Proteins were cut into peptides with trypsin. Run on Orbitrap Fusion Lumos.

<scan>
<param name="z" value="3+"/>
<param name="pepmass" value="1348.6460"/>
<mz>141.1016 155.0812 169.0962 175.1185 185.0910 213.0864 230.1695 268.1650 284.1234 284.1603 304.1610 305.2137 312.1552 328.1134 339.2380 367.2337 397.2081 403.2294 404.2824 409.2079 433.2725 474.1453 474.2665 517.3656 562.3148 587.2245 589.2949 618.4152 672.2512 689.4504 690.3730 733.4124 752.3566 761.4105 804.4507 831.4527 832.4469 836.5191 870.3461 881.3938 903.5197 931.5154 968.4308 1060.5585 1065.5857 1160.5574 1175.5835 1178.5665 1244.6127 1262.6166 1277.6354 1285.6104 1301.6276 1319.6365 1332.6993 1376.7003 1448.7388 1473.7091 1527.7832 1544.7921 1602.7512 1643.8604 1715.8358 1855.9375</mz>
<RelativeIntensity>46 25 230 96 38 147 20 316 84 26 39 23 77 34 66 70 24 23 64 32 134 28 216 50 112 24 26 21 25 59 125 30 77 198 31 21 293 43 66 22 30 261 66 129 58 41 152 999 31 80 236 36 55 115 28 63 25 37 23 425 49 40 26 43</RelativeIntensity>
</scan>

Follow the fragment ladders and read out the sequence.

With a charge of 3+, the precursor at m/z 1348.6460 amounts to 4042.916 Da as a neutral molecule.

Here is the y series, read from the C-terminus and starting from water plus a proton (19.018):
y1 175.1185: +156.1007 = R
y2 304.1610: +129.0425 = E
y3 403.2294: +99.0684 = V
y4 474.2665: +71.0371 = A
y5 589.2949: +115.0284 = D
y6 752.3566: +163.0617 = Y
y7 881.3938: +129.0372 = E
y8 968.4308: +87.0370 = S
y10 1178.5665: +210.1357 = possibly L/I + P (order not shown)
y11 1277.6354: +99.0689 = V
y12 1376.7003: +99.0649 = V
y14 1544.7921: +168.0918 = possibly A + P (order not shown)
y15 1643.8604: +99.0683 = V
y17 1855.9375: +212.0771 = possibly D + P (order not shown)
MH+ - last y ion: 2187.99 = an open gap

Reading from the N-terminal end, the b series starts at a proton (1.007):
b1 433.2725: +432.2652 = Q with the terminal +304.21
b2 562.3148: +129.0423 = E
b3 690.3730: +128.0582 = Q
b4 761.4105: +71.0375 = A
b5 832.4469: +71.0364 = A
b6 931.5154: +99.0685 = V
b7 1060.5585: +129.0431 = E
b8 1175.5835: +115.0250 = D
b9 1262.6166: +87.0331 = S
b10 1319.6365: +57.0199 = G
b12 1473.7091: +154.0726 = possibly G + P (order not shown)
b13 1602.7512: +129.0421 = E
b14 1715.8358: +113.0846 = L/I

From b 1715.8358, y 1855.9375 and the neutral mass: 473.16 = an open gap

Combined: [TMTpro]-QEQAAVEDSG[154.0726]EL[473.16][212.0771]V[168.0918]VV[210.1357]SEYDAVER. These steps give only the mass of each gap. Mass does not tell L from I, so L stands for either.

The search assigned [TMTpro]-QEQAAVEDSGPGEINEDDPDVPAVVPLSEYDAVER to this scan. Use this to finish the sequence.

- PG: calculated 154.074, observed 154.0726
- NEDD: calculated 473.139, observed 473.16
- PD: calculated 212.080, observed 212.0771
- PA: calculated 168.090, observed 168.0918
- PL: calculated 210.137, observed 210.1357
Whole peptide: calculated 4042.909 Da, measured 4042.916.

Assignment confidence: 99%
Peak labels:
int(PA-CO)	141.1016
int(GP)	155.0812
int(PA)	169.0962
y1	175.1185
int(DP-CO)	185.0910
int(DP)	213.0864
int(VPA)	268.1650
int(PGE)	284.1234
y2	304.1610
whole tag	305.2137
int(PDV)	312.1552
int(DDP)	328.1134
int(VPAV)	367.2337
int(PGEI)	397.2081
y3	403.2294
int(PDVP)	409.2079
b1	433.2725
int(NEDD)	474.1453
y4	474.2665
b2	562.3148
y5	589.2949
b3	690.3730
a4	733.4124
y6	752.3566
b4	761.4105
a5	804.4507
b5	832.4469
y7	881.3938
a6	903.5197
b6	931.5154
y8	968.4308
b7	1060.5585
y10-H2O	1160.5574
b8	1175.5835
y10	1178.5665
b9-H2O	1244.6127
b9	1262.6166
y11	1277.6354
b10-H2O	1301.6276
b10	1319.6365
y12	1376.7003
b12	1473.7091
y14	1544.7921
b13	1602.7512
y15	1643.8604
b14	1715.8358
y17	1855.9375